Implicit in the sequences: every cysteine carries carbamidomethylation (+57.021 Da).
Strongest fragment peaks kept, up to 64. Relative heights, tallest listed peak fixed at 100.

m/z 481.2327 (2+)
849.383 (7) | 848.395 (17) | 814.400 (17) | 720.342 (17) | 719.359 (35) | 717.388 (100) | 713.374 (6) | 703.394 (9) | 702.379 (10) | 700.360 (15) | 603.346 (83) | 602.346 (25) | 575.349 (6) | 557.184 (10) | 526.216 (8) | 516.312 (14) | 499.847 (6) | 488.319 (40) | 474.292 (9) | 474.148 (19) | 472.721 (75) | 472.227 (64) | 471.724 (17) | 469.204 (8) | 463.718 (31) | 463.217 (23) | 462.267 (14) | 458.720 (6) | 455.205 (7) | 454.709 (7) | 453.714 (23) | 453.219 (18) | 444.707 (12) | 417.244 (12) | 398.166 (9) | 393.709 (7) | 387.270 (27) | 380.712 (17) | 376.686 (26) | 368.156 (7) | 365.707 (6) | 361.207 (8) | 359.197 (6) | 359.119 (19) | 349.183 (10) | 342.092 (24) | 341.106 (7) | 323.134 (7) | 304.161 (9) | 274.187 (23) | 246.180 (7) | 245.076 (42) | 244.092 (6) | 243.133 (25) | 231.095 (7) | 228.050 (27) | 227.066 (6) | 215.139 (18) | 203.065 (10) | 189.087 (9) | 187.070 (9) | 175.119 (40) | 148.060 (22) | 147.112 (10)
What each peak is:
175.119 y_1
274.187 y_2
387.270 y_3
488.319 y_4
603.346 y_5
717.388 y_6
359.197 y_6^2+
245.076 b_2
359.119 b_3
474.148 b_4
700.360 y_6-NH3
814.400 y_7-H2O
227.066 b_2-H2O
341.106 b_3-H2O
342.092 b_3-NH3
557.184 b_5-H2O
472.227 prec-H2O^2+
472.721 prec-NH3^2+
215.139 internal TL
Match: EDNDTLVR
Match probability: 99%
Mods: none
Chemical formula: C38H64N12O17
Calculated mass: 960.4512 Da
Precursor error: -0.4 ppm
Explained intensity: 52%
Backbone bonds with an ion: 6 of 7
Observed mass: 960.451 Da

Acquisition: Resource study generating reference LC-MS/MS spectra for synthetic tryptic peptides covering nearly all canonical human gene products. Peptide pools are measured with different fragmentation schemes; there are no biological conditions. Conditions of this sample: run type: standard. The peptide ions were fragmented by HCD. Sample: chemically synthesised peptides.